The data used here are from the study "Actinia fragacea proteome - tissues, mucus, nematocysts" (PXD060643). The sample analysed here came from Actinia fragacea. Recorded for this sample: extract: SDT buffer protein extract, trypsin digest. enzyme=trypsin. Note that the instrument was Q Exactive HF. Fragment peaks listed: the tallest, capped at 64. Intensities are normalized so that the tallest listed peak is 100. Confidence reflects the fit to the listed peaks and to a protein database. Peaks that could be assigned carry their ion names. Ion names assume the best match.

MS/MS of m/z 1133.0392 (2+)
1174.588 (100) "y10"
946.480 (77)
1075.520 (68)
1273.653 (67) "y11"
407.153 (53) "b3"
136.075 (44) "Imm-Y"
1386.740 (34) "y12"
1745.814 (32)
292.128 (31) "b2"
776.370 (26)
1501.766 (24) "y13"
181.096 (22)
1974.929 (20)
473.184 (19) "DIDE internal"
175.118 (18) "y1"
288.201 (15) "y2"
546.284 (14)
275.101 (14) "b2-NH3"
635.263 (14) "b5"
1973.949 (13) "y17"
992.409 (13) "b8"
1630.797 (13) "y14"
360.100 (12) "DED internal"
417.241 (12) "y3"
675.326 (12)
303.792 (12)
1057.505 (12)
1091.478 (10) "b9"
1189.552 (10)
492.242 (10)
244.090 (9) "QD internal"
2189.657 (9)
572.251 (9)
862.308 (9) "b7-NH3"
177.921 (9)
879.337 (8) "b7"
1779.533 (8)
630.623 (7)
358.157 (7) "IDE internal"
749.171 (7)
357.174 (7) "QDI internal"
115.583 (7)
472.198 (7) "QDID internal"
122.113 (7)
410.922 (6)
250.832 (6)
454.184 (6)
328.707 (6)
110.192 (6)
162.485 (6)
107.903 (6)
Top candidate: YQDIDEDLVIEGLTEDEIR
Confidence: 40%
Also possible: YQDIDEDLIVEGLTEDEIR, probability 35%
The order of two neighbouring residues is in doubt.
Neutral mass: 2264.064 Da